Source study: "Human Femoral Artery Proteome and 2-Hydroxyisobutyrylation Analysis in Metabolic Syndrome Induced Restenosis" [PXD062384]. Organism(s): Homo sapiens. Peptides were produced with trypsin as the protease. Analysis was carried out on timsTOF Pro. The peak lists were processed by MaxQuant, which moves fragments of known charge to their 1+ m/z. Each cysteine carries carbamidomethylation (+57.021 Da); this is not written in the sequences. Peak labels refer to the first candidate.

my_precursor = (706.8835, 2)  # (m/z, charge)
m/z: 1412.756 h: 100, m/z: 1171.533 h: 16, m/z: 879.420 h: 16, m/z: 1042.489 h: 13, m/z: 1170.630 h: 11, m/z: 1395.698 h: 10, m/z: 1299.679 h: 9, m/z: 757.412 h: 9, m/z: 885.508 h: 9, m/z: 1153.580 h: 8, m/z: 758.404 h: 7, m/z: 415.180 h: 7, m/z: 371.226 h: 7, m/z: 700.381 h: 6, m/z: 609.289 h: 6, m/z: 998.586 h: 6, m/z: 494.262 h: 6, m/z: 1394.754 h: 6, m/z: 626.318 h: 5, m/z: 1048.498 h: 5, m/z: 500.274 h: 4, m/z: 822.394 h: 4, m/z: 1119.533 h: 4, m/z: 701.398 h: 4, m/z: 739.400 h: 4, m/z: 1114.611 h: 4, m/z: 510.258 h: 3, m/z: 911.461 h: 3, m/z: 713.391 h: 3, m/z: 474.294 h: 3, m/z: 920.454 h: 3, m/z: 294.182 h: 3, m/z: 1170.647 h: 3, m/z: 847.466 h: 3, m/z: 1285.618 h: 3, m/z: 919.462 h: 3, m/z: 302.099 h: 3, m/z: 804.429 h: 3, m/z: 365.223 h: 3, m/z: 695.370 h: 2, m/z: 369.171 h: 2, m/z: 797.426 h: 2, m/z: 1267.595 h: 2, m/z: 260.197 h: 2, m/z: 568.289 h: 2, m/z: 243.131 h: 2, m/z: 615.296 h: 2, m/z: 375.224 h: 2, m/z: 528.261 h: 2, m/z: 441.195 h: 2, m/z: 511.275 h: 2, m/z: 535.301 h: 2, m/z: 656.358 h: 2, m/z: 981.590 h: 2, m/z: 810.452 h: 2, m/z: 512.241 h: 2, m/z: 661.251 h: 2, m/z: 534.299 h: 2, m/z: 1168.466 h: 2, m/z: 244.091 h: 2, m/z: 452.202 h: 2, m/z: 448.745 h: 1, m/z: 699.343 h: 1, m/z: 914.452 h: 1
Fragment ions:
- y(2), 260.197
- y(3), 375.224
- y(4), 474.294
- y(6), 700.381
- y(7), 757.412
- y(8), 885.508
- y(9), 998.586
- y(11), 1170.630
- y(12), 1299.679
- b(2), 243.131
- b(4), 415.180
- b(5), 528.261
- b(6), 656.358
- b(7), 713.391
- b(8), 810.452
- b(11), 1153.580
- y(7)-H2O, 739.400
- b(5)-H2O, 510.258
- b(7)-H2O, 695.370
- b(11)-H2O++, 568.289
- a(5), 500.274
- precursor, 1412.756
- internal EGD, 302.099
- internal PEVD, 441.195
ID: LEGDLKGPEVDIK (99%)
Modifications: none
Formula: C62H105N15O22
Share of listed intensity explained: 55%
Backbone bonds with an ion: 10 of 12
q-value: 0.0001
Protein: Neuroblast differentiation-associated protein AHNAK (AHNAK, Q09666)
Species: Homo sapiens
Measured neutral mass: 1411.752 Da
Order taken from the database: G3-D4, I12-K13